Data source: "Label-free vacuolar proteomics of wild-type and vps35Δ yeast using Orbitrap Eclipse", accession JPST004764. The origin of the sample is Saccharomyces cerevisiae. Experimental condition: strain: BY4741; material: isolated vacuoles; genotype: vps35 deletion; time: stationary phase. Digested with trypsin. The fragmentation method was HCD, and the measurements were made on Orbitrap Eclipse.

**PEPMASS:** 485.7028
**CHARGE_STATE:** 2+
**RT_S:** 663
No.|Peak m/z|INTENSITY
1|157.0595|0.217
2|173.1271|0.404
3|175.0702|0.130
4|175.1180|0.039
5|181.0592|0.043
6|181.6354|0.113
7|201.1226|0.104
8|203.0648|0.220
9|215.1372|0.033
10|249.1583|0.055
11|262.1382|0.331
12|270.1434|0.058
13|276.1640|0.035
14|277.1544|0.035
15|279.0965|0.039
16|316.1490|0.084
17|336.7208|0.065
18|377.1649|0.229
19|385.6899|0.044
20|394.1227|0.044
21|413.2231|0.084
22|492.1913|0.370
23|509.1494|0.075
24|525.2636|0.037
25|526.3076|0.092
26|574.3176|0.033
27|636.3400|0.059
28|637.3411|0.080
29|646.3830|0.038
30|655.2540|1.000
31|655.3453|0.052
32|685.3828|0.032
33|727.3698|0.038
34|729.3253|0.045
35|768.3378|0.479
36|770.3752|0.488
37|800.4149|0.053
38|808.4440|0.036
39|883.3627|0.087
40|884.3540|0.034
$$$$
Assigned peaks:
- y_2, 262.1382
- y_3, 377.1649
- y_4, 492.1913
- y_5, 655.2540
- y_6, 768.3378
- y_7, 883.3627
- b_2, 203.0648
- b_3, 316.1490
- a_2, 175.0702
- int. IY-CO, 249.1583
- int. IY, 277.1544
- int. YD, 279.0965
- int. YDD, 394.1227
- int. YDDD, 509.1494
Matches:
1. SDIYDDDK | near certain
Modifications: none; Molecular formula: C40H59N9O19; Monoisotopic mass: 969.3927 Da; Matched intensity: 57%; Cleavages seen: 6 of 7; Protein match: Uncharacterized protein YMR160W (YMR160W, Q03823); Position in protein: 666-673; Precursor neutral mass: 969.391 Da; Peptide ends: one end was not made by the enzyme